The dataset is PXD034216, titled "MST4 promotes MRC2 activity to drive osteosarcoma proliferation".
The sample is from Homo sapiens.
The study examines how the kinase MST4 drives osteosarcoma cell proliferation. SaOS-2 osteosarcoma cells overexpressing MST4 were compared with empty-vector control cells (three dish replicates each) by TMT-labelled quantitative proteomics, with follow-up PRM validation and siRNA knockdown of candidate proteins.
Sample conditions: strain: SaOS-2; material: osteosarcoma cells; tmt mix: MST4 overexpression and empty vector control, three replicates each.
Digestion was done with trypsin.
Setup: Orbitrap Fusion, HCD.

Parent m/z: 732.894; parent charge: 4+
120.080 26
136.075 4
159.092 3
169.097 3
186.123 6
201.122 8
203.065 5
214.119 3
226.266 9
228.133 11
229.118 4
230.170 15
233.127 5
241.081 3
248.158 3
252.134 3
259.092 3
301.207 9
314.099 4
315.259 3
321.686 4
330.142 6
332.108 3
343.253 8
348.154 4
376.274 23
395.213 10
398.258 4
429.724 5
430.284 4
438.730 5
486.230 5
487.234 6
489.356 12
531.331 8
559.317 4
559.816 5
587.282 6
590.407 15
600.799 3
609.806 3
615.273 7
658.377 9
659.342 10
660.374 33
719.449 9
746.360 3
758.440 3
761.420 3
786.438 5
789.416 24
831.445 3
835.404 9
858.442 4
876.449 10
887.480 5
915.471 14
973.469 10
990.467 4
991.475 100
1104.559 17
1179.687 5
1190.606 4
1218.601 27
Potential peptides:
1) [TMT6plex]-APPYQEPPWGGPATAPYSLETLK[TMT6plex]: high, 90%
Elemental formula: C132[13C]8H208N28[15N]2O38; Calculated monoisotopic mass: 2927.5475 Da; Matched intensity: 23%; Cleavages seen: 10 of 22; Source protein: Kanadaptin (SLC4A1AP, Q9BWU0); Species: Homo sapiens; Stretches of unproven order: P3-Y4, P7-A15, P16-L19
Identified fragments:
376.274 → y1
230.170 → intact tag
590.407 → y3
915.471 → b6
489.356 → y2
719.449 → y4
658.377 → b4
301.207 → b1
786.438 → b5
887.480 → a6
1179.687 → y8
136.075 → imm Y
398.258 → b2
159.092 → imm W
758.440 → a5